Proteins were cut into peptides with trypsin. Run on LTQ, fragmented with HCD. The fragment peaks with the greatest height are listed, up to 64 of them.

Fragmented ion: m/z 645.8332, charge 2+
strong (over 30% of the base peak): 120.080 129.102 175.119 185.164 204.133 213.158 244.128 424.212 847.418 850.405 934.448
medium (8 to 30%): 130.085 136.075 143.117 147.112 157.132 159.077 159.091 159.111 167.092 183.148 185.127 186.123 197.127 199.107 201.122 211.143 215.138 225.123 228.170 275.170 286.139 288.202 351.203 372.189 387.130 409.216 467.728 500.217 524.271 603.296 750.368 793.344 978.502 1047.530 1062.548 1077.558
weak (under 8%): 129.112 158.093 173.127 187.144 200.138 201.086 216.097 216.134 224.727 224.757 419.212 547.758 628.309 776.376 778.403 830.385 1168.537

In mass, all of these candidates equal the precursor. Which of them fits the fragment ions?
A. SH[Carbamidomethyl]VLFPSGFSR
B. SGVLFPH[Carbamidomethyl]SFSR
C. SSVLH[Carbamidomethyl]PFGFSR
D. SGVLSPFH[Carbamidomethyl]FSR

Chosen: D (SGVLSPFH[Carbamidomethyl]FSR).

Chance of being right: 90%
Fragment assignments:
mz,ion
175.119,y1
409.216,y3
603.296,y4
750.368,y5
847.418,y6
424.212,y6^2+
934.448,y7
467.728,y7^2+
1047.530,y8
524.271,y8^2+
244.128,b3
158.093,y1-NH3
830.385,y6-NH3
216.134,a3
120.080,imm(F)
129.112,imm(R)